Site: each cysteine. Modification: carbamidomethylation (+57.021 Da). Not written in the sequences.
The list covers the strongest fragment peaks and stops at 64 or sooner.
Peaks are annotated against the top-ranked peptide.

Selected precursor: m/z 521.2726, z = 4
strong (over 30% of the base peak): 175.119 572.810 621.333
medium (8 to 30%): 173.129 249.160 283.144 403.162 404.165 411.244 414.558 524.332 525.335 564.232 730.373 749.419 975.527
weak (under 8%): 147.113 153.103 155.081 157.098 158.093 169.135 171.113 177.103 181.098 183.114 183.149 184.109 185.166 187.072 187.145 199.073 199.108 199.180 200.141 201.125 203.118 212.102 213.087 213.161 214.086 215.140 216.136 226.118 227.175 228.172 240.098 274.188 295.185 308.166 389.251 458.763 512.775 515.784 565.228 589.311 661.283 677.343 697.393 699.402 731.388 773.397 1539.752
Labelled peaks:
175.119: y1
389.251: y3
458.763: y7++
515.784: y8++
572.810: y9++
621.333: y10++
414.558: y10+++
228.172: b2
158.093: y1-NH3
677.343: y11-NH3++
Peptide call: VKFYSSEPNNLREELTR - high
Elemental formula: C91H144N26O30
Theoretical neutral mass: 2081.0542 Da
Backbone bonds with an ion: 7 of 16
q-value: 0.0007
Protein: Band 4.1-like protein 5 (Epb41l5, Q8BGS1)
Location: 120-136
Taxon: Mus musculus
Observed mass: 2081.061 Da
Order not fixed by the main ion series: V1-K2, F3-E7, L11-E14, L15-T16

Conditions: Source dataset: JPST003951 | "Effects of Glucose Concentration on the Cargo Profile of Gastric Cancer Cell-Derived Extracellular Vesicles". Origin (species): Mus musculus. Conditions of this sample: strain: GAN-KP gastric cancer cells; material: extracellular vesicles from conditioned medium. The protease used was trypsin. Mass spectrometer used: Q Exactive.